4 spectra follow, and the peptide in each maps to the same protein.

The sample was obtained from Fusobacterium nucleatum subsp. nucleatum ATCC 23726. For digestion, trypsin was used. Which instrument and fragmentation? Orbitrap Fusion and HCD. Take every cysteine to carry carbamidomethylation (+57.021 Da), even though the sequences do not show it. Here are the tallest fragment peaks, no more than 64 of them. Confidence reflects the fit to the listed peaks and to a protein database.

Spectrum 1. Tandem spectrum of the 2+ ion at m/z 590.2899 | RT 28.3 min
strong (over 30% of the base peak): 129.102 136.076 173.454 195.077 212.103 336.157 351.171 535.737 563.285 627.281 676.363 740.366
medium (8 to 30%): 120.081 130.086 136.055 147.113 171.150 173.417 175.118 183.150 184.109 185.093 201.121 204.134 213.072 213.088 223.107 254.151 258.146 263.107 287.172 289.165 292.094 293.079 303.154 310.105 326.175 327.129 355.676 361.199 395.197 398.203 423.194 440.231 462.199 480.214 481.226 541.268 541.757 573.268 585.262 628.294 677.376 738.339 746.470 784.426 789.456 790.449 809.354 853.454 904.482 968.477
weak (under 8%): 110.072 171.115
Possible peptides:
#1 NPDILFEM[Oxidation]GK 99%
Fragment matches:
120.081	imm. F
129.102	y1-H2O
130.086	y1-NH3
147.113	y1
184.109	a2
195.077	b2-NH3
204.134	y2
212.103	b2
287.172	y3-CH4SO
310.105	b3-NH3
327.129	b3
351.171	y3
462.199	y4-H2O
480.214	y4
563.285	y5-CH4SO
627.281	y5
676.363	y6-CH4SO
740.366	y6
789.456	y7-CH4SO
853.454	y7
904.482	y8-CH4SO
968.477	y8

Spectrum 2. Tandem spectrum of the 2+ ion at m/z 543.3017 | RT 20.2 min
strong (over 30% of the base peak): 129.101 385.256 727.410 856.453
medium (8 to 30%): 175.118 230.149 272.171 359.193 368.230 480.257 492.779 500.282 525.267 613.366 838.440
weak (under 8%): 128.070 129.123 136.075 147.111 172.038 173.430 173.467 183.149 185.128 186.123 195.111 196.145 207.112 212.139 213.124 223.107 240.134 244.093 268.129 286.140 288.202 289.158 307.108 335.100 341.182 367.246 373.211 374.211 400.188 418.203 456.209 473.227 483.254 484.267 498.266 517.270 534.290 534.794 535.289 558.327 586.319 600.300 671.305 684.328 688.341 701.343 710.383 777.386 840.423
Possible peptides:
#1 TKENIDPIR 99%
Fragment matches:
175.118	y1
212.139	b2-H2O
213.124	b2-NH3
230.149	b2
244.093	int. EN
288.202	y2
341.182	b3-H2O
359.193	b3
367.246	y3-H2O
368.230	y3-NH3
385.256	y3
456.209	b4-NH3
483.254	y4-NH3
484.267	y8-NH3^2
492.779	y8^2
500.282	y4
534.290	p-H2O^2
558.327	a5
586.319	b5
613.366	y5
684.328	b6-NH3
701.343	b6
710.383	y6-NH3
727.410	y6
838.440	y7-H2O
856.453	y7

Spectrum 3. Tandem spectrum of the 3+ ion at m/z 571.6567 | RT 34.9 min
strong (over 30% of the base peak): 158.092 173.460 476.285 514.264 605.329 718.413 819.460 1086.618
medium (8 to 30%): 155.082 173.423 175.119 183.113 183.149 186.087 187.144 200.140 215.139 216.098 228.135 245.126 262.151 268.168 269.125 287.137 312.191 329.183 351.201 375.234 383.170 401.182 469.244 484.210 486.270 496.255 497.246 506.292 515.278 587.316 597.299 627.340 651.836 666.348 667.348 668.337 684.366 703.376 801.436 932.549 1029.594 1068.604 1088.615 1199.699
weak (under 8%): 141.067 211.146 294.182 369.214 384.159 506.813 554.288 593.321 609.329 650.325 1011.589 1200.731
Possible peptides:
#1 NATNIIGPLTLETLSR 99%
Fragment matches:
155.082	int. GP
158.092	a2
175.119	y1
183.149	int. PL-CO
186.087	b2
187.144	int. LT-CO
200.140	int. NI-CO
211.146	int. PL
215.139	int. LT
216.098	int. TN
228.135	int. NI
245.126	y2-NH3
262.151	y2
268.168	int. IGP
269.125	b3-H2O
287.137	b3
294.182	int. PLT-H2O
312.191	int. PLT
329.183	int. TNI
351.201	y6-NH3^2
369.214	int. GPLT
375.234	y3
383.170	b4-H2O
384.159	b4-NH3
401.182	b4
476.285	y4
486.270	a5
496.255	b5-H2O
506.292	y9-H2O^2
514.264	b5
587.316	y5-H2O
605.329	y5
609.329	b6-H2O
627.340	b6
666.348	b7-H2O
667.348	b7-NH3
684.366	b7
718.413	y6
801.436	y7-H2O
819.460	y7
932.549	y8
1011.589	y9-H2O
1029.594	y9
1068.604	y10-H2O
1086.618	y10
1199.699	y11

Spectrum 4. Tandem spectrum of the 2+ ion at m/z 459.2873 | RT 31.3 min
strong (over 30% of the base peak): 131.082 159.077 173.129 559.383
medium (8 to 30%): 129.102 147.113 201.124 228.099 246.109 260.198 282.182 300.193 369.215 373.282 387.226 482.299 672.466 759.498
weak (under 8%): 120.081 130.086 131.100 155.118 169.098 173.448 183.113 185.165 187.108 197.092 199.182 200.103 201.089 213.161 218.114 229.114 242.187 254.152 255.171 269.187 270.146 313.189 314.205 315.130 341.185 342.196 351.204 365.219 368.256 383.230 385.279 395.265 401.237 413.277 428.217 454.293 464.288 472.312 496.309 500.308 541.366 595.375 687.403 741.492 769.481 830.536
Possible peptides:
#1 SASIVSLLK 99%
Fragment matches:
129.102	y1-H2O
130.086	y1-NH3
131.082	a2
147.113	y1
159.077	b2
169.098	int. VS-H2O
173.129	int. SI-CO
183.113	int. SI-H2O
185.165	int. IV-CO
187.108	int. VS
201.124	int. SI
213.161	int. IV
218.114	a3
228.099	b3-H2O
242.187	y2-H2O
246.109	b3
260.198	y2
282.182	int. SIV-H2O
300.193	int. SIV
341.185	b4-H2O
373.282	y3
387.226	int. SIVS
413.277	int. IVSL
541.366	y5-H2O
559.383	y5
672.466	y6
741.492	y7-H2O
759.498	y7
830.536	y8

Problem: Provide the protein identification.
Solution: Coenzyme A biosynthesis bifunctional protein CoaBC (coaBC, D5RBN0).

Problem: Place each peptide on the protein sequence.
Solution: SASIVSLLK (17-25), NATNIIGPLTLETLSR (38-53), TKENIDPIR (202-210), NPDILFEMGK (309-318).

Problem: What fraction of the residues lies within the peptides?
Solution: The protein has 404 residues and they cover 44 of them (11%).